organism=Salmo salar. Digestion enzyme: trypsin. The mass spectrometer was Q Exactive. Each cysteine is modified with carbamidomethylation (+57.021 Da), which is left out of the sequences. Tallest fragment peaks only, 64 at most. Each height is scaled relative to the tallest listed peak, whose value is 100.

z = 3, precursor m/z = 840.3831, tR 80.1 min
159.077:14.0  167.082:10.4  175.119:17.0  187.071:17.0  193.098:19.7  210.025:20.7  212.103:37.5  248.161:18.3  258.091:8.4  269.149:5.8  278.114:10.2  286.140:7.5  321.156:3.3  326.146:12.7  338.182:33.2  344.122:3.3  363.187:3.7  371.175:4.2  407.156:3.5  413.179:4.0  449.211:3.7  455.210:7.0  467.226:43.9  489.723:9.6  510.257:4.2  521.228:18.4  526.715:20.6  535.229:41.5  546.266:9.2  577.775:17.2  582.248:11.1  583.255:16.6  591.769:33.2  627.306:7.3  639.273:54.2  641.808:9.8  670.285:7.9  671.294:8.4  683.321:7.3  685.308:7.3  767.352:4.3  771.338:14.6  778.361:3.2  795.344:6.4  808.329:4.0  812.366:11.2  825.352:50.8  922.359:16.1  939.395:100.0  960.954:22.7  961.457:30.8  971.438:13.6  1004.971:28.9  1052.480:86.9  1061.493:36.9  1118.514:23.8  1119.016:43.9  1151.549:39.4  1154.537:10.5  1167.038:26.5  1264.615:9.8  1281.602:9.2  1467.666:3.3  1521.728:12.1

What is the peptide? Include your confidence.
#1 GEPNNSGGREPCIVINWGDEYR [firm]

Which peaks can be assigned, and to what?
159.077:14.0 [a2]  167.082:10.4 [?]  175.119:17.0 [y1]  187.071:17.0 [b2]  193.098:19.7 [?]  210.025:20.7 [?]  212.103:37.5 [internal PN]  248.161:18.3 [?]  258.091:8.4 [internal PC]  269.149:5.8 [?]  278.114:10.2 [?]  286.140:7.5 [?]  321.156:3.3 [y2-NH3]  326.146:12.7 [internal PNN]  338.182:33.2 [y2]  344.122:3.3 [?]  363.187:3.7 [?]  371.175:4.2 [internal PCI]  407.156:3.5 [?]  413.179:4.0 [y6++]  449.211:3.7 [y3-H2O]  455.210:7.0 [?]  467.226:43.9 [y3]  489.723:9.6 [?]  510.257:4.2 [?]  521.228:18.4 [?]  526.715:20.6 [?]  535.229:41.5 [?]  546.266:9.2 [?]  577.775:17.2 [?]  582.248:11.1 [y4]  583.255:16.6 [?]  591.769:33.2 [?]  627.306:7.3 [?]  639.273:54.2 [y5]  641.808:9.8 [?]  670.285:7.9 [?]  671.294:8.4 [?]  683.321:7.3 [?]  685.308:7.3 [?]  767.352:4.3 [?]  771.338:14.6 [?]  778.361:3.2 [y20+++]  795.344:6.4 [?]  808.329:4.0 [y6-NH3]  812.366:11.2 [?]  825.352:50.8 [y6]  922.359:16.1 [?]  939.395:100.0 [y7]  960.954:22.7 [y16++]  961.457:30.8 [y16++ M+1]  971.438:13.6 [?]  1004.971:28.9 [?]  1052.480:86.9 [y8]  1061.493:36.9 [y18++]  1118.514:23.8 [y19++]  1119.016:43.9 [y19++ M+1]  1151.549:39.4 [y9]  1154.537:10.5 [?]  1167.038:26.5 [y20++]  1264.615:9.8 [?]  1281.602:9.2 [?]  1467.666:3.3 [b14]  1521.728:12.1 [y12]